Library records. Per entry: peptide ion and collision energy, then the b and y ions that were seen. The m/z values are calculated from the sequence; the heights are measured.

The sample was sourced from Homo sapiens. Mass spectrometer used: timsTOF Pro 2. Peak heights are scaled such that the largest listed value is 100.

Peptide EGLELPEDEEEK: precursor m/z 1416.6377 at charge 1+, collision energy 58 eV
429.198	14	b4
534.241	94	y4
542.282	69	b5
649.268	32	y5
778.310	15	y6
875.363	93	y7
883.404	56	b8
988.447	36	y8
1012.447	100	b9
1117.490	44	y9
1141.490	33	b10
1270.532	36	b11
1287.595	60	y11

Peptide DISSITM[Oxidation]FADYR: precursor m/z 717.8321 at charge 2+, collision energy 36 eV
229.118	85	b2
316.150	94	b3
338.182	100	y2
403.182	98	b4
524.246	50	y4
617.314	85	b6
671.315	65	y5
764.349	19	b7
818.350	42	y6
919.398	90	y7
1119.514	38	y9
1206.546	23	y10

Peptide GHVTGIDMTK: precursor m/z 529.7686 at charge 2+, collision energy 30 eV
195.088	14	b2
248.160	47	y2
294.156	77	b3
379.201	34	y3
395.204	49	b4
452.225	45	b5
494.228	36	y4
565.309	30	b6
607.312	23	y5
664.333	76	y6
680.336	95	b7
765.381	100	y7
811.377	12	b8
864.450	75	y8
912.424	15	b9

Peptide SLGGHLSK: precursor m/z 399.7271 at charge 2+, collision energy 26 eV
201.123	22	b2
258.145	10	b3
315.166	18	b4
452.225	28	b5
541.309	17	y5
598.331	100	y6
711.415	9	y7

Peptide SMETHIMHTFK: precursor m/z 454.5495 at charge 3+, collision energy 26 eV
266.648	60	y4^2
294.181	19	y2
332.168	66	y5^2
388.710	24	y6^2
395.229	41	y3
457.239	95	y7^2
484.210	45	b8^2
507.763	76	y8^2
532.288	39	y4
572.284	62	y9^2
586.229	22	b5
608.268	26	b10^2
637.805	88	y10^2
663.328	54	y5
699.313	22	b6
776.412	100	y6
830.354	29	b7
913.471	9	y7
1014.519	40	y8

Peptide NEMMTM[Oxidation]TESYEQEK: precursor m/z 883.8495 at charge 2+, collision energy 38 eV
244.093	70	b2
375.133	63	b3
404.214	100	y3
506.174	34	b4
533.257	54	y4
607.221	40	b5
696.320	36	y5
783.352	84	y6
912.395	16	y7
1013.442	15	y8
1160.478	16	y9
1261.525	30	y10

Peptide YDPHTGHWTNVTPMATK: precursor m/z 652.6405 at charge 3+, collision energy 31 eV
248.160	30	y2
279.098	52	b2
404.672	100	b7^2
450.238	12	y4
513.209	55	b4
547.291	45	y5
548.236	52	b9^2
605.257	63	b10^2
614.257	12	b5
643.322	61	y11^2
648.339	33	y6
654.791	70	b11^2
671.832	81	y12^2
705.315	25	b12^2
722.356	75	y13^2
747.407	53	y7
790.886	45	y14^2
808.337	42	b7
839.412	51	y15^2
861.450	100	y8
896.925	13	y16^2
962.498	30	y9

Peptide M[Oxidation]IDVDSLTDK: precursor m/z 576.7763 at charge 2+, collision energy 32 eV
363.187	25	y3
376.154	75	b3
476.271	50	y4
563.304	85	y5
590.249	19	b5
677.281	58	b6
678.330	94	y6
777.399	42	y7
892.426	100	y8

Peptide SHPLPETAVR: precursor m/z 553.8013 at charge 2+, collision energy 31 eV
225.098	66	b2
274.187	9	y2
322.151	9	b3
345.224	26	y3
435.235	10	b4
446.272	14	y4
575.315	15	y5
672.367	47	y6
762.378	10	b7
785.452	22	y7
833.415	16	b8
882.504	100	y8

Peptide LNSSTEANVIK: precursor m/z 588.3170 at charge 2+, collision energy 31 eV
315.166	39	b3
359.265	100	y3
402.198	68	b4
473.308	63	y4
544.345	63	y5
673.388	71	y6
774.436	21	y7
861.468	32	y8
948.500	44	y9
1062.543	19	y10